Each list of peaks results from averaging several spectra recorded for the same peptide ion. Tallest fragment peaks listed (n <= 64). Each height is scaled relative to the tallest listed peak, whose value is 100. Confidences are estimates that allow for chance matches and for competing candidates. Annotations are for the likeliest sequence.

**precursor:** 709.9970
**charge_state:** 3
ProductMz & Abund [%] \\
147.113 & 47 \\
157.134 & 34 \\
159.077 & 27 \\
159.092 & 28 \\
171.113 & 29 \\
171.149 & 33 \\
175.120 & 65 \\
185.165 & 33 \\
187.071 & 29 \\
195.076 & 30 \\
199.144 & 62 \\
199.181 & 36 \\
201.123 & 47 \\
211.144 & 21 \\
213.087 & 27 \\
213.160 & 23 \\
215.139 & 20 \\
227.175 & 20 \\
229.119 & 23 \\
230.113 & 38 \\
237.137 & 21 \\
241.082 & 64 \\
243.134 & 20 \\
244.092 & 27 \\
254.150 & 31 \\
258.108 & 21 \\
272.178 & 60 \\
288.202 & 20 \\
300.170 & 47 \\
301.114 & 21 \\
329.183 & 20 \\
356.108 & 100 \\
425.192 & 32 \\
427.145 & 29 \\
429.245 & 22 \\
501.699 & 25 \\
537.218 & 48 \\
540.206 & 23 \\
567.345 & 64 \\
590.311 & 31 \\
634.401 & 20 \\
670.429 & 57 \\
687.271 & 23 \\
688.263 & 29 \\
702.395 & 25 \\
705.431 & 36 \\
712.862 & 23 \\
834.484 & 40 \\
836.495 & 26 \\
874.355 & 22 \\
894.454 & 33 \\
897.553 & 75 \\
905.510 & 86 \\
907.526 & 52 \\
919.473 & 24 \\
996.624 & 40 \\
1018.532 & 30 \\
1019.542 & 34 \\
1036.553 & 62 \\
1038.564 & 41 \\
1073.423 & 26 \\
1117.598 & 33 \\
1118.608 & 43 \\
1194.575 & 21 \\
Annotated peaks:
y1 +K	147.113
b2 +QE	258.108
y2-NH3	201.123
y9-H2O	1019.542
b2-NH3	241.082
b3-NH3	356.108
b4-NH3	427.145
b5-H2O	540.206
b6-H2O	687.271
b6-NH3	688.263
b10-H2O	1073.423
a2	230.113
internal DAN	301.114
First choice: QEDANFSNNAMAEAFK[+71.0371]AAK
Chance of being right: 60%
Close rivals: other (40%)

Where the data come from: The sample material stems from Escherichia coli. Which fragmentation method? HCD.